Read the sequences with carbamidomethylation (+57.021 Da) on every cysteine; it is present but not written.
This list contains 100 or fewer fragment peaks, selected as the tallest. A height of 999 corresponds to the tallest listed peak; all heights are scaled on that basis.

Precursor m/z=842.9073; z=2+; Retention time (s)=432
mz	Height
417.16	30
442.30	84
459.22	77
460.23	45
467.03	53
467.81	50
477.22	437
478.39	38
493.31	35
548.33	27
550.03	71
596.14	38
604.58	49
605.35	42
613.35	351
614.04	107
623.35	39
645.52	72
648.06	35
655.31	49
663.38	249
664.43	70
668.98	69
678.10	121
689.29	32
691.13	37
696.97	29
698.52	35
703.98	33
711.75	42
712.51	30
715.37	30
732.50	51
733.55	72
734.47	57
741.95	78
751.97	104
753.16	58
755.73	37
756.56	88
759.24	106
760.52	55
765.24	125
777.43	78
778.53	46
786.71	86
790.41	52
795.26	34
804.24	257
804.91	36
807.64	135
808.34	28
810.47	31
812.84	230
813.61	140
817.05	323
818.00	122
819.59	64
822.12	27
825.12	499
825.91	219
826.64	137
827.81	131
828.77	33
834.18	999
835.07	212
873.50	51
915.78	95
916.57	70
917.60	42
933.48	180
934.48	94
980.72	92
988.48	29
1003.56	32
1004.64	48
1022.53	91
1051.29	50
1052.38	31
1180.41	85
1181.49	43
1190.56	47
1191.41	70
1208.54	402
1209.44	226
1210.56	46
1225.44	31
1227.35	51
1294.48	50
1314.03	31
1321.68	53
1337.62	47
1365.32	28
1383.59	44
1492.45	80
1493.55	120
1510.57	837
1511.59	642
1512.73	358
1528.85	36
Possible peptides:
#1 AMKEYEGGRGESSKR (prob. 0.99)
Precursor error: +0.1 ppm; Bonds covered: 8 of 14; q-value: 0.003; Species: Homo sapiens
Ion assignments: {"b4-H2O": 442.30, "y4-H2O": 459.22, "y4": 477.22, "y4 M+1": 478.39, "y11(2+)": 613.35, "b5": 623.35, "y6": 663.38, "y6 M+1": 664.43, "y12(2+)": 678.10, "y14(2+)": 807.64, "precursor-H2O(2+)": 834.18, "y9": 933.48, "y9 M+1": 934.48, "b9": 1022.53, "b11-H2O": 1190.56, "b11-NH3": 1191.41, "b11": 1208.54, "b11 M+1": 1209.44, "y12-NH3": 1337.62, "b14": 1510.57, "b14 M+1": 1511.59}

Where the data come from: The biological source of the sample is Homo sapiens. The digestion used trypsin. The instrument was LTQ Orbitrap Velos. Fragment m/z values are accurate only to about 0.5.